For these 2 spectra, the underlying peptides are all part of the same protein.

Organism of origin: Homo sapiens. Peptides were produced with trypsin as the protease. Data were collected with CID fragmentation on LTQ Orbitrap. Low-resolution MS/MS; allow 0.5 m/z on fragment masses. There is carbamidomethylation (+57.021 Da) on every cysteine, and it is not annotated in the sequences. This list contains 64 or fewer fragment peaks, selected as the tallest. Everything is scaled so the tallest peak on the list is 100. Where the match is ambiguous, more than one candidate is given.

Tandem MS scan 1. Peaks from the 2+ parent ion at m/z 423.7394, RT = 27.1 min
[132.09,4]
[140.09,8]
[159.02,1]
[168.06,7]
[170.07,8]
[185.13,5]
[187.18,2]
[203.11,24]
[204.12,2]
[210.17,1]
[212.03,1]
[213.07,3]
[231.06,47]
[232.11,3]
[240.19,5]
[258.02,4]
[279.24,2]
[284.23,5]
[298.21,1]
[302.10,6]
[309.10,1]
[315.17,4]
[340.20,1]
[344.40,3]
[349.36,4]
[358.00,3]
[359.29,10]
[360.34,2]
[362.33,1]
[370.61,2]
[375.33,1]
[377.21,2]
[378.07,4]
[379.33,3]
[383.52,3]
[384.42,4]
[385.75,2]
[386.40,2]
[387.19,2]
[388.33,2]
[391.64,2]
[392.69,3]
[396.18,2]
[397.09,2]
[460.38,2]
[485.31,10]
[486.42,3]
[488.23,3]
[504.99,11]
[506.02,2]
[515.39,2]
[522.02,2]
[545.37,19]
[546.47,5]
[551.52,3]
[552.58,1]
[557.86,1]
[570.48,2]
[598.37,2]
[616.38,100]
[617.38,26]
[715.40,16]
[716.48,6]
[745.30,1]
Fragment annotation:
132.09 → y1
359.29 → y3
545.37 → y4
616.38 → y5
231.06 → b2
302.10 → b3
488.23 → b4
715.40 → b6
284.23 → b3-18
203.11 → a2
360.34 → y3 M+1
546.47 → y4 M+1
617.38 → y5 M+1
716.48 → b6 M+1
Putative peptide: TEAWKVL
Probability: 98%
Close rivals: none

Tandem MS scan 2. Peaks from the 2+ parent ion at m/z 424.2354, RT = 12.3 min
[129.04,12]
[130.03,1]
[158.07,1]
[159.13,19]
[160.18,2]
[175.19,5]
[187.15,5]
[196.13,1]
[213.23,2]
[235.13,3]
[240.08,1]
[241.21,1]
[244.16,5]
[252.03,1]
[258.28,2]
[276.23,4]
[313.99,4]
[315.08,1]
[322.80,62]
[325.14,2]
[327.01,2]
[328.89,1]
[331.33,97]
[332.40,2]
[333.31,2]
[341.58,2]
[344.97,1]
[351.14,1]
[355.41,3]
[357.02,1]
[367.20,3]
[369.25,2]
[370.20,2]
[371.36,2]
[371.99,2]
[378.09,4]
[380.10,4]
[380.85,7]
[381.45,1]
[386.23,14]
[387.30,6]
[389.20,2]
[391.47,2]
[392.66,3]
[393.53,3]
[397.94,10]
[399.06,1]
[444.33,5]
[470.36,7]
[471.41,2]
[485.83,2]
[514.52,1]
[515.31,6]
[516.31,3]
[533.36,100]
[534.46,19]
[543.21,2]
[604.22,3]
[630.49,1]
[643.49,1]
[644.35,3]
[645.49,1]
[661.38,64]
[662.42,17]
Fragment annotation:
175.19 → y1
276.23 → y2
533.36 → y4
661.38 → y5
331.33 → y5^2+
380.85 → y6^2+
187.15 → b2
444.33 → b4
386.23 → y3-18
515.31 → y4-18
644.35 → y5-17
159.13 → a2
534.46 → y4 M+1
645.49 → y5-17 M+1
662.42 → y5 M+1
Putative peptide: SVKEQTR
Probability: 99%
Close rivals: none

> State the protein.
Advanced glycosylation end product-specific receptor (AGER, Q15109).

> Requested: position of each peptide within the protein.
TEAWKVL (58-64), SVKEQTR (172-178).

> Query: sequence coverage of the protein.
That is 14 of 404 residues, so 3%.